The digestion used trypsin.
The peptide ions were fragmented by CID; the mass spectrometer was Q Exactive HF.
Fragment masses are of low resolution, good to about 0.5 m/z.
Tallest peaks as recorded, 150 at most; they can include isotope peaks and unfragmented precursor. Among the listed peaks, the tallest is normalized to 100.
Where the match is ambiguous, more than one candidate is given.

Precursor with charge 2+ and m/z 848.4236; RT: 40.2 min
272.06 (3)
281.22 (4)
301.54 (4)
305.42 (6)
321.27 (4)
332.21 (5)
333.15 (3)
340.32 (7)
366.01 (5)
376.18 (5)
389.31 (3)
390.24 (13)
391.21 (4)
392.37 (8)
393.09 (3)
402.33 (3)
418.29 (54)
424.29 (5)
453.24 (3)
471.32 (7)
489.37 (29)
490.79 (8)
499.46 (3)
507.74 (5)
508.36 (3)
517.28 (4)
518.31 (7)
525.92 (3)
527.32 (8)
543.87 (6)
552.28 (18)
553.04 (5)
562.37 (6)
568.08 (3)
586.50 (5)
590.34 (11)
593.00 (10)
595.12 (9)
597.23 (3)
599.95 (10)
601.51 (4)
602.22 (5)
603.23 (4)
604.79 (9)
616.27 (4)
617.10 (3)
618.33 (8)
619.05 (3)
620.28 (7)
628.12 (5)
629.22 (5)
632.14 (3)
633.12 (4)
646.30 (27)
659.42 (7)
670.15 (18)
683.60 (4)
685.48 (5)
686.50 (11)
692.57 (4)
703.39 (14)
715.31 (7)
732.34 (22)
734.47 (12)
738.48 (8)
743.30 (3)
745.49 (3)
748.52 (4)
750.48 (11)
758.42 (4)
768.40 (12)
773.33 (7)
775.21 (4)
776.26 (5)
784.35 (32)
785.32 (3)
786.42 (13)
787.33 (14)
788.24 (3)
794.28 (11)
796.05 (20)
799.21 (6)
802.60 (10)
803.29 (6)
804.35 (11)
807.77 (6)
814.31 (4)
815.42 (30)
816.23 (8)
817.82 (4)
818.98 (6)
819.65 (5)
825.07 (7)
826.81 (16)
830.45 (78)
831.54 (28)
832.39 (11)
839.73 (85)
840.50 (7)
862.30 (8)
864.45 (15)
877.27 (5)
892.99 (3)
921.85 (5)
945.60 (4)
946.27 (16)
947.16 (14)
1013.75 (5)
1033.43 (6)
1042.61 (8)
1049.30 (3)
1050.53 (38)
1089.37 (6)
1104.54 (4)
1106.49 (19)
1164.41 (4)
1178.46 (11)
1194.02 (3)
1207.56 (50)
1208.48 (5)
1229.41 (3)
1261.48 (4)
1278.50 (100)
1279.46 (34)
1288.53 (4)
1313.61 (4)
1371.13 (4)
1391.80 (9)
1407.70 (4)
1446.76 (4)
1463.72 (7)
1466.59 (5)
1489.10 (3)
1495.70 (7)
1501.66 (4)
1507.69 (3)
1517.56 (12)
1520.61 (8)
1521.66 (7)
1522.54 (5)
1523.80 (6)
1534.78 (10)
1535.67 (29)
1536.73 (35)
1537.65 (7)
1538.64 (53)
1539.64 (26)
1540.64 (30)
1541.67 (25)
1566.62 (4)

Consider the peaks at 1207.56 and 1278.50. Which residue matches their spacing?
Here the gap is 70.94, a match for alanine (A) with its residue mass of 71.04.

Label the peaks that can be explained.
y4 at 518.31 | y5 at 646.30 | y7 at 832.39 | y9 at 1106.49 | y10 at 1207.56 | y11 at 1278.50 | b1 at 418.29 | b2 at 489.37 | b3 at 590.34 | b4 at 750.48 | b5 at 864.45 | b7 at 1050.53 | b8 at 1178.46 | b10 at 1407.70 | b2-H2O at 471.32 | b4-H2O at 732.34 | a1 at 390.24 | a3 at 562.37 | precursor-H2O²⁺ at 839.73 | y10 13C at 1208.48 | y11 13C at 1279.46

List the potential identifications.
(+304.21)-IATC(+57.02)NGEQTQNR
ID confidence: 0.99

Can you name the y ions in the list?
y4, y5, y7, y9, y10 and y11.

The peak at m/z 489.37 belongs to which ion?
The peak at m/z 489.37 belongs to b2, i.e. the first 2 residues (IA), charge 1+.

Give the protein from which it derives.
Terminal nucleotidyltransferase 4A (TENT4A, Q5XG87), residues 572 to 583.